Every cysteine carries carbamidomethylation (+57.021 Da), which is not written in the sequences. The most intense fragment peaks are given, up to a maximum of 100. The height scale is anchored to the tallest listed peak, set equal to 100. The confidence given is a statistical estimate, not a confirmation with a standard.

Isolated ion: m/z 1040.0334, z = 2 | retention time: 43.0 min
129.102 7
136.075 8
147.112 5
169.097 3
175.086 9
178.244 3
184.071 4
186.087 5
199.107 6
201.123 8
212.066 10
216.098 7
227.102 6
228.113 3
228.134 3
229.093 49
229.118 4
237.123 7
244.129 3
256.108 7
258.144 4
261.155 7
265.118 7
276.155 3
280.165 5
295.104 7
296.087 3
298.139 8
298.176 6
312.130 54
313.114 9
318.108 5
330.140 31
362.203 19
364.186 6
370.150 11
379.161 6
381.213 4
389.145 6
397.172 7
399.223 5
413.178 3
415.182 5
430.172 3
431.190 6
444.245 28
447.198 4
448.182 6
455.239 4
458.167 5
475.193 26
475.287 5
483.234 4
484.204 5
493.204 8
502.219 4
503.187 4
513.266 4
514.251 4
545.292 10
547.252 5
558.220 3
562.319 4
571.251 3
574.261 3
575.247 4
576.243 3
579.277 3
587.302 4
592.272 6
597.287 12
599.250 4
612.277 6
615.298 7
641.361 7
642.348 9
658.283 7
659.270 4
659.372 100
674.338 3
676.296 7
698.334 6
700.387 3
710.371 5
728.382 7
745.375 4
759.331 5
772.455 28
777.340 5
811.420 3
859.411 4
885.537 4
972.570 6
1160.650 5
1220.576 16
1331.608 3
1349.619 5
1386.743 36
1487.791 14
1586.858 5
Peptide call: NNTYVTPESTSILPSITNK 0.99
Mods: none | Chemical formula: C90H147N23O33 | Monoisotopic mass: 2078.0532 Da | Mass error: -0.4 ppm | Matched intensity: 65% | Backbone bonds with an ion: 15 of 18 | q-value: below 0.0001 | Measured neutral mass: 2078.052 Da
Marked peaks: 659.372 = y6, 312.130 = b3-H2O, 229.093 = b2, 1386.743 = y13, 330.140 = b3, 772.455 = y7, 475.193 = b4-H2O, 362.203 = y3, 1487.791 = y14, 545.292 = y5-NH3, 212.066 = b2-NH3, 313.114 = b3-NH3, 642.348 = y6-NH3, 136.075 = immonium Y, 493.204 = b4, 201.123 = internal-VT, 265.118 = internal-TY, 676.296 = b6-NH3, 261.155 = y2, 216.098 = internal-NT, 237.123 = internal-TY-CO, 129.102 = y1-H2O, 615.298 = internal-PESTSI, 641.361 = y6-H2O, 364.186 = internal-TYV, 227.102 = internal-PE, 592.272 = b5, 199.107 = internal-TP, 972.570 = y9, 379.161 = internal-NTY, 298.176 = internal-VTP, 280.165 = internal-VTP-H2O, 147.112 = y1, 475.287 = y4, 399.223 = internal-PSIT, 1160.650 = y11, 415.182 = internal-TPES, 1586.858 = y15, 575.247 = b5-NH3, 513.266 = internal-PSITN, 562.319 = y5, 885.537 = y8, 244.129 = y2-NH3, 574.261 = b5-H2O

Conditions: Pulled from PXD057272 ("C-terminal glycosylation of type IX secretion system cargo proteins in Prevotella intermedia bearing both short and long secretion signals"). The sample material stems from Prevotella intermedia ATCC 25611 = DSM 20706. Sample details: strain: ATCC 25611; medium: brain-heart infusion and tryptic soy broth with hemin, vitamin K and cysteine; time: 24 h growth. Enzyme: trypsin. The spectra were recorded on Orbitrap Fusion Lumos.